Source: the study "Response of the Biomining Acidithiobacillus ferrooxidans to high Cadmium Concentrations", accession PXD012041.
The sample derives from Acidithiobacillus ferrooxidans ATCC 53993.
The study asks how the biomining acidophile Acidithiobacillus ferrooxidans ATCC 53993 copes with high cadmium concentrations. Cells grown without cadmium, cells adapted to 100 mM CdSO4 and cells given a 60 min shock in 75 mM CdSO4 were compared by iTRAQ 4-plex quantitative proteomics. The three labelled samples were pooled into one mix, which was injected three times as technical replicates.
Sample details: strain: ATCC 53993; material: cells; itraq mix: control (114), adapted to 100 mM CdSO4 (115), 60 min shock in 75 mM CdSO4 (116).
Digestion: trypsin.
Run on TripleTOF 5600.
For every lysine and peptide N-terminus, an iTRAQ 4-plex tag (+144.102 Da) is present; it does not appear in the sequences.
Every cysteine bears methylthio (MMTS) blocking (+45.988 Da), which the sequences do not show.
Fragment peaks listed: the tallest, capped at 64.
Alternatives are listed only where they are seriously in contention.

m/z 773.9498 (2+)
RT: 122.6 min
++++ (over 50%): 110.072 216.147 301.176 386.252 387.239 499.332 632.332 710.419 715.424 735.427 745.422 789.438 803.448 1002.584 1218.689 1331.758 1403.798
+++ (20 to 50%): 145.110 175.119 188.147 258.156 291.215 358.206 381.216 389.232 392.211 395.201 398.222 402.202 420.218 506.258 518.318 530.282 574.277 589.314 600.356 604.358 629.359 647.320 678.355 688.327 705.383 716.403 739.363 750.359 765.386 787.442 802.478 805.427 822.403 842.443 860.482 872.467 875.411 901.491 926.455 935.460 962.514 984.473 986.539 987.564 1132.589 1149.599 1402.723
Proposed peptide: ALSETVSAALTIAR 90%
Chemical formula: C64[13C]3H119N18[15N]O22 | Monoisotopic mass: 1545.8848 Da | Error: +0.2 ppm | Cleavages seen: 4 of 13
Peaks accounted for:
1002.584 → y10
1331.758 → y13
216.147 → b1
745.422 → b6
145.110 → intact tag
175.119 → y1
802.478 → y8